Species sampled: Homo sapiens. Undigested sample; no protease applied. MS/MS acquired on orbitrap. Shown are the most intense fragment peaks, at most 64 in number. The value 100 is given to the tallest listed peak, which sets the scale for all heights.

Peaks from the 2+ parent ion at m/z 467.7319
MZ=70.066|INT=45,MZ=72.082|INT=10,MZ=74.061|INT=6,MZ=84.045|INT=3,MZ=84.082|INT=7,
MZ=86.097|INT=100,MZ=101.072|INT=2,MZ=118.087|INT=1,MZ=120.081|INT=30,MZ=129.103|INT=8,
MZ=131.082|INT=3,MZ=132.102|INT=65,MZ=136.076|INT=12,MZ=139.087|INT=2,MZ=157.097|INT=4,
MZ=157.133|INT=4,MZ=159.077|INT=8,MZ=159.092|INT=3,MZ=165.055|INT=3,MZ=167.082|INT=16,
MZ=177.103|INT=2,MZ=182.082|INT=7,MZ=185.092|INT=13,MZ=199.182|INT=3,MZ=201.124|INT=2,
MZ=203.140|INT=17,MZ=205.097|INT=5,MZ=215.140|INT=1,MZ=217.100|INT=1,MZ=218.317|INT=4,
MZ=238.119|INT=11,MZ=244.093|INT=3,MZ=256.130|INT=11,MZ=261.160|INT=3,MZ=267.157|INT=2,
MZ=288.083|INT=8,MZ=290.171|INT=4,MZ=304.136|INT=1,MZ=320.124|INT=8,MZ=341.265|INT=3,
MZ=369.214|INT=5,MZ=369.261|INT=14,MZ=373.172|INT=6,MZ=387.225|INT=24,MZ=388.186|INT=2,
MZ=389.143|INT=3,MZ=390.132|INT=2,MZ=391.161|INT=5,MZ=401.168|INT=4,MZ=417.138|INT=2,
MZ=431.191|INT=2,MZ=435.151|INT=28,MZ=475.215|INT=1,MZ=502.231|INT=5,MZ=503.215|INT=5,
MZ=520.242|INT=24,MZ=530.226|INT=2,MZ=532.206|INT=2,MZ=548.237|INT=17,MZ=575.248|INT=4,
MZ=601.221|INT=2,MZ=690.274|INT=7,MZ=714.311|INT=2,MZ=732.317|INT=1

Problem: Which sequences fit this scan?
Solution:
1. FGDDIPSAL: 99%

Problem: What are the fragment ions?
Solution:
| m/z | ion |
|---|---|
| 70.066 | imm P |
| 86.097 | imm L/I |
| 120.081 | imm F |
| 131.082 | int(SA-CO) |
| 132.102 | y1 |
| 157.097 | int(PS-CO) |
| 159.077 | int(SA) |
| 167.082 | int(PS-H2O) |
| 177.103 | a2 |
| 185.092 | int(PS) |
| 203.140 | y2 |
| 205.097 | b2 |
| 238.119 | int(PSA-H2O) |
| 256.130 | int(PSA) |
| 288.083 | int(GDD) |
| 290.171 | y3 |
| 320.124 | b3 |
| 369.214 | y4-H2O |
| 387.225 | y4 |
| 401.168 | int(GDDI) |
| 417.138 | b4-H2O |
| 435.151 | b4 |
| 520.242 | a5 |
| 530.226 | b5-H2O |
| 548.237 | b5 |
| 714.311 | b7-H2O |
| 732.317 | b7 |

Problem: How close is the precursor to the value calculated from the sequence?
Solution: Since the calculated m/z is 467.7295, the error works out to +5.2 ppm.

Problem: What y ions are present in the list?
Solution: y1, y2, y3 and y4.